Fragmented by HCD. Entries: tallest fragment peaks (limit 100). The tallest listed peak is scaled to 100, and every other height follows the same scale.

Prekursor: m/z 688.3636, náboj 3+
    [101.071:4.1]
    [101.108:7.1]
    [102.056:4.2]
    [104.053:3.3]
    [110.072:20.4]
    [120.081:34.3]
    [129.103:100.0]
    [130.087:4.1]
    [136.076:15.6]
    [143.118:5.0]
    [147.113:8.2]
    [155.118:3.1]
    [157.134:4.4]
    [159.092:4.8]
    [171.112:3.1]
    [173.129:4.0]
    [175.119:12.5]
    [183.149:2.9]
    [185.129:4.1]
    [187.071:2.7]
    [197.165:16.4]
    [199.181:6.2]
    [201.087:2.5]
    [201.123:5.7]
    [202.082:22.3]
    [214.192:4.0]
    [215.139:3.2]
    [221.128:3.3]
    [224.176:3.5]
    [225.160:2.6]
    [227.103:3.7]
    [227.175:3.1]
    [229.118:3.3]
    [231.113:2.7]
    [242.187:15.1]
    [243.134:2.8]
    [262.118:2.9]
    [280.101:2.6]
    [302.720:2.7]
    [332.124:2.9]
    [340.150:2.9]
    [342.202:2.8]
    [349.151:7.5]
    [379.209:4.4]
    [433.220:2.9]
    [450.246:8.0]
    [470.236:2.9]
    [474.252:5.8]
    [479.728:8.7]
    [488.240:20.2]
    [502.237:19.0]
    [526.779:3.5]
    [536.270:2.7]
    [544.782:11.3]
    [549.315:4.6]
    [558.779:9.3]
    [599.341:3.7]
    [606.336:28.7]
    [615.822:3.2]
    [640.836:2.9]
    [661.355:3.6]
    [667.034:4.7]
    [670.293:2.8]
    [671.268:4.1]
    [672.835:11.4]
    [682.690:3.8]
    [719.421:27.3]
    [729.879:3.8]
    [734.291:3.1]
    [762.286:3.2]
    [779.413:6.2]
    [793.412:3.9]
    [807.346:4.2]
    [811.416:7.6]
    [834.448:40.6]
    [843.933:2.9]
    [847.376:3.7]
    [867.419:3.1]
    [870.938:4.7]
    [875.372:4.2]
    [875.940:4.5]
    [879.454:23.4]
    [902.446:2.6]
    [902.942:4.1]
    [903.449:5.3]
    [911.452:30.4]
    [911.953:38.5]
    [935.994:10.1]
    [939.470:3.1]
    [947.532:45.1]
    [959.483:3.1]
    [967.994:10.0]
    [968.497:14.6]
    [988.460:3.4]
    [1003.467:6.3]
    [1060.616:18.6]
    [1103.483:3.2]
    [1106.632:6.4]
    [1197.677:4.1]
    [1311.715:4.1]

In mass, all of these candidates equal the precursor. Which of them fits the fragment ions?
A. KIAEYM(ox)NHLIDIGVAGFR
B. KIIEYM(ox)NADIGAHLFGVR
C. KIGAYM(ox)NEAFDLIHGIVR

Option A: KIAEYM(ox)NHLIDIGVAGFR.

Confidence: high
Explained peaks: a1 (101.108), immonium E (102.056), immonium M (104.053), immonium H (110.072), immonium F (120.081), immonium Y (136.076), internal IG-CO (143.118), internal IA-CO (157.134), internal IG (171.112), y1 (175.119), internal IA (185.129), internal LI-CO (199.181), internal AE (201.087), internal ID-CO (201.123), a2 (214.192), b2-H2O (224.176), b2-NH3 (225.160), internal LI (227.175), internal ID (229.118), b2 (242.187), internal LID (342.202), y3 (379.209), y4-NH3 (433.220), y4 (450.246), b8²⁺ (502.237), y5 (549.315), b9²⁺ (558.779), y11²⁺ (599.341), y6 (606.336), prec-CH4SO³⁺ (667.034), b11²⁺ (672.835), prec-NH3³⁺ (682.690), y7 (719.421), y13²⁺ (729.879), y14-CH4SO²⁺ (779.413), y14²⁺ (811.416), y8 (834.448), y15-CH4SO²⁺ (843.933), y15-NH3²⁺ (867.419), y15²⁺ (875.940), y16-CH4SO²⁺ (879.454), y16-H2O²⁺ (902.446), y16-NH3²⁺ (902.942), y16-NH3²⁺ iso1 (903.449), y16²⁺ (911.452), y16²⁺ iso1 (911.953), y17-CH4SO²⁺ (935.994), b8-CH4SO (939.470), y9 (947.532), y17-NH3²⁺ (959.483), y17²⁺ (967.994), y17²⁺ iso1 (968.497), b8 (1003.467), y10 (1060.616), y11 (1197.677), y12 (1311.715)